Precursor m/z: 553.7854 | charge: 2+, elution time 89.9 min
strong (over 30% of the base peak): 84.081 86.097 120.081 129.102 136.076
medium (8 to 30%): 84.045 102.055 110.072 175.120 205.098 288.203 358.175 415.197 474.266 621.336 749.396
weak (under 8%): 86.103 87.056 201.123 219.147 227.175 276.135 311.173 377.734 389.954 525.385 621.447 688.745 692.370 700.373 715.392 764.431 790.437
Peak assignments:
175.120 → y1 +R
288.203 → y2 +I
474.266 → y4 +GE
621.336 → y5 +F
311.173 → y5^2+
692.370 → y6 +A
749.396 → y7 +G
358.175 → b3 +(-17.03)-QVF
415.197 → b4 +G
84.045 → a1
205.098 → FG internal
276.135 → FGA internal
86.097 → L/I immonium
102.055 → E immonium
120.081 → F immonium
Rank 1: (-17.03)-QVFGAFGEIR (prob. 99%)
Mods: cyclisation to pyroglutamate on the N-terminus
Monoisotopic mass: 1105.5556 Da
Intensity explained: 67%
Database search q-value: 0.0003
Observed mass: 1105.556 Da

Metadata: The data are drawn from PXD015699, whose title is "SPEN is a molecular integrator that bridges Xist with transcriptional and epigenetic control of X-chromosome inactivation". This one is from Mus musculus. The sample: material: nuclear extract; extract: GFP-trap immunoprecipitate. The protease here was trypsin. Instrument: Q Exactive HF-X (fragmentation by HCD).